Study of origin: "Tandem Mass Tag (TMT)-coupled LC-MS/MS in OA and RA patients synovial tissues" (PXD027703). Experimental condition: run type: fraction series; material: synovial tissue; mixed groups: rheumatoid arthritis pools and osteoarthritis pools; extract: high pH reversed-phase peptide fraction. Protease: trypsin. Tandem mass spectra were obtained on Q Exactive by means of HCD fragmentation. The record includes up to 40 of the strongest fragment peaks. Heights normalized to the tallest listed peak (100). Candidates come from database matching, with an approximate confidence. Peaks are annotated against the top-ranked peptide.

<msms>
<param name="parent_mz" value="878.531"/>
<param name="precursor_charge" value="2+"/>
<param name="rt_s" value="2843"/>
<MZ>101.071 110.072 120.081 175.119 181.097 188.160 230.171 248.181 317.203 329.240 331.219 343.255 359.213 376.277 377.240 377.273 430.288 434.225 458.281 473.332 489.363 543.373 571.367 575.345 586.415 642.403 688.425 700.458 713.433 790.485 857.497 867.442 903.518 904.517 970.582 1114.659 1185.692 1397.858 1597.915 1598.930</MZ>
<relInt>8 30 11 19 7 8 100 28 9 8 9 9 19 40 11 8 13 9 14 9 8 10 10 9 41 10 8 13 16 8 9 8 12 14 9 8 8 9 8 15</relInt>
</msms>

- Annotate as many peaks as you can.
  [(175.12, "y1"), (1114.66, "y10"), (1185.69, "y11"), (1397.86, "y13"), (359.21, "b1"), (458.28, "b2"), (571.37, "b3"), (642.40, "b4"), (857.50, "b6"), (970.58, "b7"), (331.22, "a1"), (430.29, "a2"), (543.37, "a3"), (101.07, "imm(Q)"), (230.17, "tag ion")]

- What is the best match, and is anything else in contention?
  [+229.1629]-EVLASQLLVLTGQR
Assignment confidence: high
Also possible: -

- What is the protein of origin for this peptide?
  Rab3 GTPase-activating protein non-catalytic subunit (RAB3GAP2, Q9H2M9), residues 1298 to 1311.